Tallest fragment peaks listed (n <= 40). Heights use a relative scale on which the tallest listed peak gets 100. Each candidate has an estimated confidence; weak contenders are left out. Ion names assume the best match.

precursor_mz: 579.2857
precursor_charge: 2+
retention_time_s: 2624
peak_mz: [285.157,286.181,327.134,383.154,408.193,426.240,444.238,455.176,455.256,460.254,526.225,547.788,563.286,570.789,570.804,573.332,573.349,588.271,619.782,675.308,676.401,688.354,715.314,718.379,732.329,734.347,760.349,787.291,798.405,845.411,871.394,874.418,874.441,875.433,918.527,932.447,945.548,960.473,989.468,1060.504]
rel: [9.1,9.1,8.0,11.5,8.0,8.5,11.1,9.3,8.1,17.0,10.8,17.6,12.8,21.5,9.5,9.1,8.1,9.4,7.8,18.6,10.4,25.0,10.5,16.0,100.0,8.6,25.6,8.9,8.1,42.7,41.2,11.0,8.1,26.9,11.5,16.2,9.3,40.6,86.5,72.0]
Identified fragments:
- y4, 588.271
- y5, 675.308
- y6, 732.329
- y7, 845.411
- y8, 932.447
- y9, 989.468
- y10, 1060.504
- b5, 426.240
Best hit: PAGSLGSYSYR - 0.99
Modifications: none
Elemental formula: C51H76N14O17
Calculated mass: 1156.5513 Da
Error: +4.8 ppm
Explained intensity: 44%
Cleavages seen: 7 of 10
From protein: Prostaglandin-H2 D-isomerase (PTGDS, P41222)
Organism: Homo sapiens
Peptide ends: one end was not made by the enzyme

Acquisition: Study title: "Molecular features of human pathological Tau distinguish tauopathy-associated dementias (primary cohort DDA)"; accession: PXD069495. The sample analysed here came from Homo sapiens. The sample: material: cerebral cortex; clinical group: chronic traumatic encephalopathy; extract: sarkosyl-insoluble fraction. Proteolytic enzyme: trypsin. Instrument used: timsTOF Pro.